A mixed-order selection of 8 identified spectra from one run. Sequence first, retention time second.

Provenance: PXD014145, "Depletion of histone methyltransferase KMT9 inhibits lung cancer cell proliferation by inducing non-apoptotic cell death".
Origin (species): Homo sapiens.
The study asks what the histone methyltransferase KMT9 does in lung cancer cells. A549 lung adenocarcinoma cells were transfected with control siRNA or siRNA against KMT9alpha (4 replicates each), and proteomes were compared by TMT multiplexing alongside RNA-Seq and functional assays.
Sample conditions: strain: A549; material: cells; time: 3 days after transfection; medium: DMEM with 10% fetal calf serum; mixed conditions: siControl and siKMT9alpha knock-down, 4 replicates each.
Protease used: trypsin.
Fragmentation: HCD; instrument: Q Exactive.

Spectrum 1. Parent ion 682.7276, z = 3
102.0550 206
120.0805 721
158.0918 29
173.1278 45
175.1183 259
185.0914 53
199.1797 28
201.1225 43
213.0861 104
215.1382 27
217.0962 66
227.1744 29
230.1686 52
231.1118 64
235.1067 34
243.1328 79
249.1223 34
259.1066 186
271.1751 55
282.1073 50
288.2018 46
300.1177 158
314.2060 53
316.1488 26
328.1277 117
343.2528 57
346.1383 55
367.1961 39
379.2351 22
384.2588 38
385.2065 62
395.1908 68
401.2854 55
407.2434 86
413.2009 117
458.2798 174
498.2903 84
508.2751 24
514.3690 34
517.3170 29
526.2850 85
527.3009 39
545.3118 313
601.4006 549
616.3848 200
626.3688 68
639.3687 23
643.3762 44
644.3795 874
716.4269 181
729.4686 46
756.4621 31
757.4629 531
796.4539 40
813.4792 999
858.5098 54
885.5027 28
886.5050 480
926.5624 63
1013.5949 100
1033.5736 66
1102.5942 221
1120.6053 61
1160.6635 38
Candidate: [+229.1629]-LDSVIEFSIPDSLLIR, 0.99
Peak labels:
102.0550 206 imm(E)
120.0805 721 imm(F)
158.0918 29 y1-NH3
173.1278 45 internal SI-CO
175.1183 259 y1
185.0914 53 internal PD-CO
199.1797 28 internal LL-CO
201.1225 43 internal SI
213.0861 104 internal PD
215.1382 27 internal IE-CO
217.0962 66 internal FS-H2O
227.1744 29 internal LL
230.1686 52 tag ion
231.1118 64 unknown
235.1067 34 internal FS
243.1328 79 internal IE
249.1223 34 unknown
259.1066 186 unknown
271.1751 55 y2-NH3
282.1073 50 internal PDS-H2O
288.2018 46 y2
300.1177 158 internal PDS
314.2060 53 internal SLL
316.1488 26 internal DSL
328.1277 117 unknown
343.2528 57 b1
346.1383 55 unknown
367.1961 39 unknown
379.2351 22 unknown
384.2588 38 y3-NH3
385.2065 62 unknown
395.1908 68 unknown
401.2854 55 y3
407.2434 86 y7++
413.2009 117 internal SIPD
458.2798 174 b2
498.2903 84 unknown
508.2751 24 unknown
514.3690 34 y4
517.3170 29 a3
526.2850 85 internal PDSLL
527.3009 39 b3-H2O
545.3118 313 b3
601.4006 549 y5
616.3848 200 a4
626.3688 68 b4-H2O
639.3687 23 internal PDSLLI
643.3762 44 unknown
644.3795 874 b4
716.4269 181 y6
729.4686 46 a5
756.4621 31 unknown
757.4629 531 b5
796.4539 40 y7-NH3
813.4792 999 y7
858.5098 54 a6
885.5027 28 unknown
886.5050 480 b6
926.5624 63 y8
1013.5949 100 y9
1033.5736 66 b7
1102.5942 221 b8-H2O
1120.6053 61 b8
1160.6635 38 y10
RT (min): 70.6

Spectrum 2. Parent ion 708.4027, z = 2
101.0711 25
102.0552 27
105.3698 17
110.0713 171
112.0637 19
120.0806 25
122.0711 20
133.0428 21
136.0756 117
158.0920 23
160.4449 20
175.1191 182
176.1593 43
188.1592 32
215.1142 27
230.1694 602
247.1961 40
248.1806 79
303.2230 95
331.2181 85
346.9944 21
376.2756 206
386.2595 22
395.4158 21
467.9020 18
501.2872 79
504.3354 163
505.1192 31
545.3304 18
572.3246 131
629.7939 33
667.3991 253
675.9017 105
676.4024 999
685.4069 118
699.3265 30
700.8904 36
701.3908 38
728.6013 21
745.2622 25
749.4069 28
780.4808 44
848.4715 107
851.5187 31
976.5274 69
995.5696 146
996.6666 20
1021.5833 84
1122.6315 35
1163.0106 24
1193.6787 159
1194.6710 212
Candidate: [+229.1629]-TM[+15.9949]SAIYQK[+229.1629], 0.99
Peak labels:
101.0711 25 imm(Q)
102.0552 27 unknown
105.3698 17 unknown
110.0713 171 unknown
112.0637 19 unknown
120.0806 25 unknown
122.0711 20 unknown
133.0428 21 unknown
136.0756 117 imm(Y)
158.0920 23 unknown
160.4449 20 unknown
175.1191 182 unknown
176.1593 43 unknown
188.1592 32 unknown
215.1142 27 unknown
230.1694 602 tag ion
247.1961 40 unknown
248.1806 79 unknown
303.2230 95 a1
331.2181 85 b1
346.9944 21 unknown
376.2756 206 y1
386.2595 22 unknown
395.4158 21 unknown
467.9020 18 unknown
501.2872 79 b3-CH4SO
504.3354 163 y2
505.1192 31 unknown
545.3304 18 unknown
572.3246 131 b4-CH4SO
629.7939 33 unknown
667.3991 253 y3
675.9017 105 unknown
676.4024 999 p-CH4SO++
685.4069 118 b5-CH4SO
699.3265 30 unknown
700.8904 36 unknown
701.3908 38 unknown
728.6013 21 unknown
745.2622 25 unknown
749.4069 28 b5
780.4808 44 y4
848.4715 107 b6-CH4SO
851.5187 31 y5
976.5274 69 b7-CH4SO
995.5696 146 unknown
996.6666 20 unknown
1021.5833 84 y7-CH4SO
1122.6315 35 unknown
1163.0106 24 unknown
1193.6787 159 unknown
1194.6710 212 unknown
RT (min): 29.6

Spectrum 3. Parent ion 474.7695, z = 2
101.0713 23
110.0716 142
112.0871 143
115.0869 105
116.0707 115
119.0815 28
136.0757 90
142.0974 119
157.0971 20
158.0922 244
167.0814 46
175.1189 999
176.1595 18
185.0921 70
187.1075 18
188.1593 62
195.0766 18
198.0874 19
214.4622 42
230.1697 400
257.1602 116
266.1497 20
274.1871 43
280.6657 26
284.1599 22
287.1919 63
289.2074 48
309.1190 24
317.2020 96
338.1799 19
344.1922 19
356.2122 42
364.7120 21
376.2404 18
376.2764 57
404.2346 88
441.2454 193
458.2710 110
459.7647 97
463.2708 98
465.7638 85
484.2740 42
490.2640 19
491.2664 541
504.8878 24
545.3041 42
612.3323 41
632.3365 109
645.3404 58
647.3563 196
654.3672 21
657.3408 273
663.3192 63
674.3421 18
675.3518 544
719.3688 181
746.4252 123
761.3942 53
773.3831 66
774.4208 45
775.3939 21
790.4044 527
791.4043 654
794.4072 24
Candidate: [+229.1629]-SSSPSVR, 0.99
Peak labels:
101.0713 23 unknown
110.0716 142 unknown
112.0871 143 imm(R-NH3)
115.0869 105 unknown
116.0707 115 unknown
119.0815 28 unknown
136.0757 90 unknown
142.0974 119 unknown
157.0971 20 internal SP-CO
158.0922 244 y1-NH3
167.0814 46 internal SP-H2O
175.1189 999 y1
176.1595 18 unknown
185.0921 70 internal SP
187.1075 18 internal SV
188.1593 62 unknown
195.0766 18 unknown
198.0874 19 unknown
214.4622 42 unknown
230.1697 400 tag ion
257.1602 116 y2-NH3
266.1497 20 internal PSV-H2O
274.1871 43 y2
280.6657 26 unknown
284.1599 22 internal PSV
287.1919 63 unknown
289.2074 48 a1
309.1190 24 unknown
317.2020 96 b1
338.1799 19 unknown
344.1922 19 y3-NH3
356.2122 42 unknown
364.7120 21 unknown
376.2404 18 a2
376.2764 57 unknown
404.2346 88 b2
441.2454 193 y4-NH3
458.2710 110 y4
459.7647 97 unknown
463.2708 98 a3
465.7638 85 p-H2O++
484.2740 42 unknown
490.2640 19 unknown
491.2664 541 b3
504.8878 24 unknown
545.3041 42 y5
612.3323 41 unknown
632.3365 109 y6
645.3404 58 unknown
647.3563 196 a5
654.3672 21 unknown
657.3408 273 b5-H2O
663.3192 63 unknown
674.3421 18 unknown
675.3518 544 b5
719.3688 181 unknown
746.4252 123 a6
761.3942 53 unknown
773.3831 66 unknown
774.4208 45 b6
775.3939 21 unknown
790.4044 527 unknown
791.4043 654 unknown
794.4072 24 unknown
RT (min): 10.8

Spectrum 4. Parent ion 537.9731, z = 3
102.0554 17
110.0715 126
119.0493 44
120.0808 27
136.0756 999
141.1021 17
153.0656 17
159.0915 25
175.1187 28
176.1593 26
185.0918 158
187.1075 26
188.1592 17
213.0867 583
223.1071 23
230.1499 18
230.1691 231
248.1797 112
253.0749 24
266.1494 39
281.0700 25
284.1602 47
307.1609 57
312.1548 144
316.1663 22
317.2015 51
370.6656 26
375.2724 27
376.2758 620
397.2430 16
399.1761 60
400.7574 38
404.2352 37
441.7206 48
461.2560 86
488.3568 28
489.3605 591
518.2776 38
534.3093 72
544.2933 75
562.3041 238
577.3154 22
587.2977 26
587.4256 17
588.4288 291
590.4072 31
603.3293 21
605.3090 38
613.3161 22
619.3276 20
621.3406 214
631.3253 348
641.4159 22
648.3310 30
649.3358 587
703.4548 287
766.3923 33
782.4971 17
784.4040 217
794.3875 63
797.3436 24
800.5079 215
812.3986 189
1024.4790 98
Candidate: [+229.1629]-SSGTSYPDVLK[+229.1629], 0.99
Peak labels:
102.0554 17 unknown
110.0715 126 unknown
119.0493 44 unknown
120.0808 27 unknown
136.0756 999 imm(Y)
141.1021 17 unknown
153.0656 17 unknown
159.0915 25 unknown
175.1187 28 unknown
176.1593 26 unknown
185.0918 158 internal PD-CO
187.1075 26 unknown
188.1592 17 unknown
213.0867 583 internal PD
223.1071 23 unknown
230.1499 18 unknown
230.1691 231 tag ion
248.1797 112 unknown
253.0749 24 unknown
266.1494 39 unknown
281.0700 25 unknown
284.1602 47 unknown
307.1609 57 unknown
312.1548 144 internal PDV
316.1663 22 unknown
317.2015 51 b1
370.6656 26 unknown
375.2724 27 unknown
376.2758 620 y1
397.2430 16 unknown
399.1761 60 unknown
400.7574 38 y5++
404.2352 37 b2
441.7206 48 unknown
461.2560 86 b3
488.3568 28 unknown
489.3605 591 y2
518.2776 38 unknown
534.3093 72 a4
544.2933 75 b4-H2O
562.3041 238 b4
577.3154 22 unknown
587.2977 26 unknown
587.4256 17 unknown
588.4288 291 y3
590.4072 31 unknown
603.3293 21 unknown
605.3090 38 unknown
613.3161 22 unknown
619.3276 20 unknown
621.3406 214 a5
631.3253 348 b5-H2O
641.4159 22 unknown
648.3310 30 unknown
649.3358 587 b5
703.4548 287 y4
766.3923 33 unknown
782.4971 17 y5-H2O
784.4040 217 a6
794.3875 63 b6-H2O
797.3436 24 unknown
800.5079 215 y5
812.3986 189 b6
1024.4790 98 b8
RT (min): 40.8

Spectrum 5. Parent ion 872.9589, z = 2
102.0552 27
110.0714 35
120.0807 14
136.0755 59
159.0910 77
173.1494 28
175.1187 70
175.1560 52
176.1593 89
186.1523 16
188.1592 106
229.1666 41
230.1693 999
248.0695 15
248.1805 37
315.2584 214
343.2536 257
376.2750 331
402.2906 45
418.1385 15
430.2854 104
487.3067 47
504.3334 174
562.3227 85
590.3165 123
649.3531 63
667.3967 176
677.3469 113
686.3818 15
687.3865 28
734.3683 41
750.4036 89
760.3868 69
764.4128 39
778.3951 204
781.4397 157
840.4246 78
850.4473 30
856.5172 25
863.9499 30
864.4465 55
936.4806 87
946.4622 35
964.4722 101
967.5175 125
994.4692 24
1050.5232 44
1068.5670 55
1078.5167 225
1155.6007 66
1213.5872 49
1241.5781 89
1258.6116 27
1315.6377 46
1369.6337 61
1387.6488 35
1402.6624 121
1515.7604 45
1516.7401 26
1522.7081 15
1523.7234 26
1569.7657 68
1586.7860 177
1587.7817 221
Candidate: [+229.1629]-LSC[+57.0215]STWNYQK[+229.1629], 0.99
Peak labels:
102.0552 27 unknown
110.0714 35 unknown
120.0807 14 unknown
136.0755 59 imm(Y)
159.0910 77 imm(W)
173.1494 28 unknown
175.1187 70 unknown
175.1560 52 unknown
176.1593 89 unknown
186.1523 16 unknown
188.1592 106 unknown
229.1666 41 unknown
230.1693 999 tag ion
248.0695 15 internal SC[+57.0215]
248.1805 37 unknown
315.2584 214 a1
343.2536 257 b1
376.2750 331 y1
402.2906 45 a2
418.1385 15 unknown
430.2854 104 b2
487.3067 47 y2-NH3
504.3334 174 y2
562.3227 85 a3
590.3165 123 b3
649.3531 63 a4
667.3967 176 y3
677.3469 113 b4
686.3818 15 unknown
687.3865 28 unknown
734.3683 41 unknown
750.4036 89 a5
760.3868 69 b5-H2O
764.4128 39 y4-NH3
778.3951 204 b5
781.4397 157 y4
840.4246 78 unknown
850.4473 30 unknown
856.5172 25 unknown
863.9499 30 p-H2O++
864.4465 55 p-NH3++
936.4806 87 a6
946.4622 35 b6-H2O
964.4722 101 b6
967.5175 125 y5
994.4692 24 unknown
1050.5232 44 a7
1068.5670 55 y6
1078.5167 225 b7
1155.6007 66 y7
1213.5872 49 a8
1241.5781 89 b8
1258.6116 27 unknown
1315.6377 46 y8
1369.6337 61 b9
1387.6488 35 unknown
1402.6624 121 y9
1515.7604 45 unknown
1516.7401 26 unknown
1522.7081 15 unknown
1523.7234 26 unknown
1569.7657 68 unknown
1586.7860 177 unknown
1587.7817 221 unknown
RT (min): 43.2

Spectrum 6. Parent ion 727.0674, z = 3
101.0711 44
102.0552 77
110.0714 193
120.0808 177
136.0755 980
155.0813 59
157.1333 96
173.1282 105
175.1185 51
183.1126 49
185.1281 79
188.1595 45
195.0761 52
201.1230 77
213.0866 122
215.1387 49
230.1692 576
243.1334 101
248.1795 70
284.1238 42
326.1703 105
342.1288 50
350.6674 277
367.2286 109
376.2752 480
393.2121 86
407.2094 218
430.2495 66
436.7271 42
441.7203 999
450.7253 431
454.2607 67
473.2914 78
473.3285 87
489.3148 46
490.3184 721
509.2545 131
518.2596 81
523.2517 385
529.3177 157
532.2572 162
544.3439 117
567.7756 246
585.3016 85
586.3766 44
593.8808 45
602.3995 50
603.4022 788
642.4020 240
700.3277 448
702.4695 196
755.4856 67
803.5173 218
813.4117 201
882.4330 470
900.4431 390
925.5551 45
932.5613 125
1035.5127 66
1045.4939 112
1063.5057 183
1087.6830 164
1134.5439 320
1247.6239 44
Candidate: [+229.1629]-HSMDLSYALETVLNK[+229.1629], 0.99
Peak labels:
101.0711 44 unknown
102.0552 77 imm(E)
110.0714 193 imm(H)
120.0808 177 unknown
136.0755 980 imm(Y)
155.0813 59 unknown
157.1333 96 internal AL-CO
173.1282 105 internal LS-CO
175.1185 51 unknown
183.1126 49 internal LS-H2O
185.1281 79 internal AL
188.1595 45 unknown
195.0761 52 unknown
201.1230 77 internal LS
213.0866 122 unknown
215.1387 49 internal LE-CO
230.1692 576 tag ion
243.1334 101 internal LE
248.1795 70 unknown
284.1238 42 unknown
326.1703 105 unknown
342.1288 50 unknown
350.6674 277 b4++
367.2286 109 b1
376.2752 480 y1
393.2121 86 unknown
407.2094 218 b5++
430.2495 66 unknown
436.7271 42 unknown
441.7203 999 b6-H2O++
450.7253 431 b6++
454.2607 67 b2
473.2914 78 y2-NH3
473.3285 87 unknown
489.3148 46 unknown
490.3184 721 y2
509.2545 131 unknown
518.2596 81 unknown
523.2517 385 b7-H2O++
529.3177 157 unknown
532.2572 162 b7++
544.3439 117 unknown
567.7756 246 b8++
585.3016 85 b3
586.3766 44 y3-NH3
593.8808 45 unknown
602.3995 50 unknown
603.4022 788 y3
642.4020 240 unknown
700.3277 448 b4
702.4695 196 y4
755.4856 67 unknown
803.5173 218 y5
813.4117 201 b5
882.4330 470 b6-H2O
900.4431 390 b6
925.5551 45 unknown
932.5613 125 y6
1035.5127 66 a7
1045.4939 112 b7-H2O
1063.5057 183 b7
1087.6830 164 unknown
1134.5439 320 b8
1247.6239 44 b9
RT (min): 66.3

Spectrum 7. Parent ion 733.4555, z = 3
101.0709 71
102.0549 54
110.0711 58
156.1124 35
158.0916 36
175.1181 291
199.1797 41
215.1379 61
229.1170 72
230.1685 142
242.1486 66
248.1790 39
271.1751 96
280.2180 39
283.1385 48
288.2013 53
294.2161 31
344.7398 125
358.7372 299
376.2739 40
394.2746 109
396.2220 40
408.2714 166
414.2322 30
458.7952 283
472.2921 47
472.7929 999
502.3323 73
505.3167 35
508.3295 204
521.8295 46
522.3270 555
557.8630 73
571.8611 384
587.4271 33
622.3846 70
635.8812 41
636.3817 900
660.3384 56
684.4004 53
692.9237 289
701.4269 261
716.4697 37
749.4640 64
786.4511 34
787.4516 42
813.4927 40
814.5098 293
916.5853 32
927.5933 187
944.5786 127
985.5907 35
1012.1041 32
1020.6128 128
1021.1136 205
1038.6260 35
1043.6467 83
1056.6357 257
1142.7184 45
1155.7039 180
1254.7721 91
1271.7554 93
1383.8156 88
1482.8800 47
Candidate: [+229.1629]-K[+229.1629]EVEVVEIIQATIIR, 0.99
Peak labels:
101.0709 71 imm(Q)
102.0549 54 imm(E)
110.0711 58 unknown
156.1124 35 unknown
158.0916 36 y1-NH3
175.1181 291 y1
199.1797 41 unknown
215.1379 61 internal TI
229.1170 72 internal EV
230.1685 142 tag ion
242.1486 66 internal IQ
248.1790 39 unknown
271.1751 96 y2-NH3
280.2180 39 unknown
283.1385 48 unknown
288.2013 53 y2
294.2161 31 b1++
344.7398 125 unknown
358.7372 299 b2++
376.2739 40 unknown
394.2746 109 unknown
396.2220 40 unknown
408.2714 166 b3++
414.2322 30 internal IQAT
458.7952 283 unknown
472.2921 47 unknown
472.7929 999 b4++
502.3323 73 y4
505.3167 35 unknown
508.3295 204 unknown
521.8295 46 unknown
522.3270 555 b5++
557.8630 73 unknown
571.8611 384 b6++
587.4271 33 b1
622.3846 70 unknown
635.8812 41 unknown
636.3817 900 b7++
660.3384 56 unknown
684.4004 53 y6-NH3
692.9237 289 b8++
701.4269 261 y6
716.4697 37 b2
749.4640 64 b9++
786.4511 34 unknown
787.4516 42 unknown
813.4927 40 b10++
814.5098 293 y7
916.5853 32 a4
927.5933 187 y8
944.5786 127 b4
985.5907 35 unknown
1012.1041 32 unknown
1020.6128 128 unknown
1021.1136 205 unknown
1038.6260 35 y9-H2O
1043.6467 83 b5
1056.6357 257 y9
1142.7184 45 b6
1155.7039 180 y10
1254.7721 91 y11
1271.7554 93 b7
1383.8156 88 y12
1482.8800 47 y13
RT (min): 67.5

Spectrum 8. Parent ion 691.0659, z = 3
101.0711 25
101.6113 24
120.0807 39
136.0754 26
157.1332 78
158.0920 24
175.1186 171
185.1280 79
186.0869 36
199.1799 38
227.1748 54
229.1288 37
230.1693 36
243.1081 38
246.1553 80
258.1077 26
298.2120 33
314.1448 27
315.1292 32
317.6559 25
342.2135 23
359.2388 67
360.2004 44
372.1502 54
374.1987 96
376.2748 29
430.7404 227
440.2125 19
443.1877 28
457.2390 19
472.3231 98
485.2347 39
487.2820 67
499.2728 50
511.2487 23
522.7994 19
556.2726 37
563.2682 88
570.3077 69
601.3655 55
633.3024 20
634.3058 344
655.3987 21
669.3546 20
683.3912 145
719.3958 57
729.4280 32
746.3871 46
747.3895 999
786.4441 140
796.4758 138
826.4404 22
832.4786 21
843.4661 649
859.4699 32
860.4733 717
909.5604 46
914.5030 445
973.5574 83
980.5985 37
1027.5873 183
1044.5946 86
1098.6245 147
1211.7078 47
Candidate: [+229.1629]-M[+15.9949]ADAIILAIAGGQELLAR, 0.99
Peak labels:
101.0711 25 imm(Q)
101.6113 24 unknown
120.0807 39 unknown
136.0754 26 unknown
157.1332 78 internal AI-CO
158.0920 24 y1-NH3
175.1186 171 y1
185.1280 79 internal AI
186.0869 36 internal GQ
199.1799 38 internal II-CO
227.1748 54 internal II
229.1288 37 y2-NH3
230.1693 36 tag ion
243.1081 38 internal GGQ
246.1553 80 y2
258.1077 26 internal QE
298.2120 33 internal AII
314.1448 27 internal AGGQ
315.1292 32 internal GQE
317.6559 25 unknown
342.2135 23 y3-NH3
359.2388 67 y3
360.2004 44 unknown
372.1502 54 internal GGQE
374.1987 96 unknown
376.2748 29 unknown
430.7404 227 unknown
440.2125 19 unknown
443.1877 28 unknown
457.2390 19 unknown
472.3231 98 y4
485.2347 39 unknown
487.2820 67 unknown
499.2728 50 b3-CH4SO
511.2487 23 unknown
522.7994 19 unknown
556.2726 37 unknown
563.2682 88 b3
570.3077 69 b4-CH4SO
601.3655 55 y5
633.3024 20 unknown
634.3058 344 b4
655.3987 21 unknown
669.3546 20 unknown
683.3912 145 b5-CH4SO
719.3958 57 a5
729.4280 32 y6
746.3871 46 unknown
747.3895 999 b5
786.4441 140 y7
796.4758 138 b6-CH4SO
826.4404 22 y8-NH3
832.4786 21 a6
843.4661 649 y8
859.4699 32 unknown
860.4733 717 b6
909.5604 46 b7-CH4SO
914.5030 445 y9
973.5574 83 b7
980.5985 37 b8-CH4SO
1027.5873 183 y10
1044.5946 86 b8
1098.6245 147 y11
1211.7078 47 y12
RT (min): 69.7